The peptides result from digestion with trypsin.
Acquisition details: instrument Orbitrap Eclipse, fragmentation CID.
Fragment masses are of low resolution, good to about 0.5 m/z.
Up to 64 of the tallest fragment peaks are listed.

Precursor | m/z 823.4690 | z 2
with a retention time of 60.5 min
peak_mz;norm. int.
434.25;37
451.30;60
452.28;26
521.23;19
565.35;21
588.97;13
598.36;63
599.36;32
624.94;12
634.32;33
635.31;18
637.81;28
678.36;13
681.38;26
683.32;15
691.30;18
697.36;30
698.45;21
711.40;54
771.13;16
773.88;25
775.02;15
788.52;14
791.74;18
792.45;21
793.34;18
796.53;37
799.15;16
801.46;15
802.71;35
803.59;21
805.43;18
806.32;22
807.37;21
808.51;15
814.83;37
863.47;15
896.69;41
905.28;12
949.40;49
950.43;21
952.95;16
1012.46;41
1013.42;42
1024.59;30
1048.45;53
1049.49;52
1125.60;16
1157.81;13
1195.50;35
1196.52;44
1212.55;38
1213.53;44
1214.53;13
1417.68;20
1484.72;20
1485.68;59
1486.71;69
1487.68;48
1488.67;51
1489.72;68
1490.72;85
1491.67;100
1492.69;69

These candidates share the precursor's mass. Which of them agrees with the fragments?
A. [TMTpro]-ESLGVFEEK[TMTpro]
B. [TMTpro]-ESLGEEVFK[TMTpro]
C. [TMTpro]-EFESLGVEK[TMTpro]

Best fit: B
Matched b and y fragment ions: 9 for A, 13 for B and 4 for C.

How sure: 99%
Annotation:
- 598.36: y2
- 451.30: y1
- 1048.45: b7
- 949.40: b6
- 1012.46: y6
- 1212.55: y8
- 434.25: b1
- 1195.50: b8
- 634.32: b3
- 599.36: y2 M+1
- 697.36: y3
- 950.43: b6 M+1
- 521.23: b2
- 691.30: b4
- 1125.60: y7